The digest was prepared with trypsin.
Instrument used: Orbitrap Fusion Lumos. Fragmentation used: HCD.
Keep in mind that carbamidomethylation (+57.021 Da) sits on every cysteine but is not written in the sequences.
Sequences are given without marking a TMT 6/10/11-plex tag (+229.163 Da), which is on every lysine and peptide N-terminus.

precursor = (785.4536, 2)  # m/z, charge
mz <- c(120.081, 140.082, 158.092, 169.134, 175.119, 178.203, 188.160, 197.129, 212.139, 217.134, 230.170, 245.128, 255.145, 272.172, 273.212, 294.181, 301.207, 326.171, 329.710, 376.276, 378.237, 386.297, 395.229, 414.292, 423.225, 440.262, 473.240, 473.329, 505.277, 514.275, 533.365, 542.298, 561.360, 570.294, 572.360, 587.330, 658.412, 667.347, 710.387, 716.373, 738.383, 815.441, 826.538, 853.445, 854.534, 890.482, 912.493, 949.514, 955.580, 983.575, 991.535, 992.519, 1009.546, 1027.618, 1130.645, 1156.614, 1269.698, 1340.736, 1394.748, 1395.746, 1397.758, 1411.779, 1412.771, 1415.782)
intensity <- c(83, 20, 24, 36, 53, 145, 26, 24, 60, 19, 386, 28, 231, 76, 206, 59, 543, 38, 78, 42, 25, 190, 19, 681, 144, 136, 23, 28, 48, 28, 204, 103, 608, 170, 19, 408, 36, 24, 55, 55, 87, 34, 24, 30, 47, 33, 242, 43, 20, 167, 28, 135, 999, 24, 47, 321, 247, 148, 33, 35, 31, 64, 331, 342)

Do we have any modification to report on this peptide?
None.

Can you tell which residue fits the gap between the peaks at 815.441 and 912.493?
The gap amounts to 97.052; the matching residue is proline (P) at residue mass 97.053.

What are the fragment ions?
* 1009.546 = y9
* 414.292 = b2
* 561.360 = b3
* 301.207 = b1
* 587.330 = y5
* 230.170 = tag ion
* 1156.614 = y10
* 1269.698 = y11
* 912.493 = y8
* 255.145 = y2-NH3
* 273.212 = a1
* 533.365 = a3
* 386.297 = a2
* 570.294 = internal PPVEF
* 983.575 = b7
* 423.225 = internal PPVE
* 440.262 = y4
* 992.519 = y9-NH3
* 120.081 = imm(F)
* 272.172 = y2
* 294.181 = internal PPV
* 716.373 = y6
* 175.119 = y1
* 505.277 = y9(2+)
* 1130.645 = b8
* 854.534 = b6
* 326.171 = internal PVE
* 658.412 = b4
* 169.134 = internal PV-CO
* 815.441 = y7
* 991.535 = y9-H2O
* 245.128 = internal FP
* 197.129 = internal PV
* 826.538 = a6
* 667.347 = internal PPVEFP
* 158.092 = y1-NH3
* 473.240 = internal PVEF
* 955.580 = a7
* 217.134 = internal FP-CO

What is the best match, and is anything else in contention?
  ALFPPVEFPAPR - very high

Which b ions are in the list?
b1, b2, b3, b4, b6, b7 and b8.

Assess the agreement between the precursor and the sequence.
Referenced to the computed m/z of 785.4532, the error is +0.5 ppm.